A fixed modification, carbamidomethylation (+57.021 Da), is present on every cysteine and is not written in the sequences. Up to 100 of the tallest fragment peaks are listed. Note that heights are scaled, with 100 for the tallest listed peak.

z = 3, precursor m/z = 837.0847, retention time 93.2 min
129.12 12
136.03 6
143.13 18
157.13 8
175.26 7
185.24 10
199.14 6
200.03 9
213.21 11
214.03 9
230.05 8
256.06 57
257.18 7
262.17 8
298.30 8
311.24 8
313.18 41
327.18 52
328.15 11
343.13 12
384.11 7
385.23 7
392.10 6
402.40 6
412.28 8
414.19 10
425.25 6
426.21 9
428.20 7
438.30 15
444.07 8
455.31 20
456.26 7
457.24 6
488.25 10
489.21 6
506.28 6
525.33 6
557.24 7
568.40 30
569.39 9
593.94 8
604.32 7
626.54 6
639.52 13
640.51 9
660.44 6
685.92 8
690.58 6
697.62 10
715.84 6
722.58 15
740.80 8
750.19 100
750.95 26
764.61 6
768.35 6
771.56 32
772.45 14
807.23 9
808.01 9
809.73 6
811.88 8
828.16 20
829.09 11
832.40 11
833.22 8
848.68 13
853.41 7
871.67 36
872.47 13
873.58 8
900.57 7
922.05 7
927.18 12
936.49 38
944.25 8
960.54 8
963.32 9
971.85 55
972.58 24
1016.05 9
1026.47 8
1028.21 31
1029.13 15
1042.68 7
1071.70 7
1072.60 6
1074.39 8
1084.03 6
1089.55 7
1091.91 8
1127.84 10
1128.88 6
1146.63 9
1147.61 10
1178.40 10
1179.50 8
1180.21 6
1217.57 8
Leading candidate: [Carbamyl]-VLAQLAEAGDPTNDATKPWPESR
Assignment confidence: fairly confident
Calculated monoisotopic mass: 2508.2245 Da | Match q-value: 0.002 | Stretches of unproven order: A8-D10, P11-N13, A15-K17, P18-W19, P20-E21
Labelled peaks: b1+ 143.13, y1-H2O+ 157.13, y1+ 175.26, b2+ 256.06, y2+ 262.17, b3+ 327.18, b4-NH3+ 438.30, b4+ 455.31, b4+ 13C 456.26, y4+ 488.25, b5+ 568.40, b5+ 13C 569.39, y10++ 593.94, b6+ 639.52, y19+++ 685.92, y13++ 750.19, b7+ 768.35, y6+ 771.56, y6+ 13C 772.45, y16++ 871.67, y18++ 971.85, y19++ 1028.21, y9+ 1071.70, y9+ 13C 1072.60, y20++ 1091.91, y21++ 1127.84

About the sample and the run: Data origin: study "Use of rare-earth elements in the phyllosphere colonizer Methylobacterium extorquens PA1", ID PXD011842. Organism of origin: Methylorubrum extorquens PA1. Cells lysed in 8 M urea by sonication, reduced with TCEP, alkylated with iodoacetamide, trypsin-digested, C18-desalted; nanoLC on a 50 cm EASY-Spray C18 column, Orbitrap Fusion DDA top-speed with HCD and ion-trap MS2. Sample conditions: strain: PA1; material: bacterial cells. The sample was digested using trypsin. For these measurements the instrument was Orbitrap Fusion and fragmentation was done by HCD. Fragment tolerance: 0.5 m/z.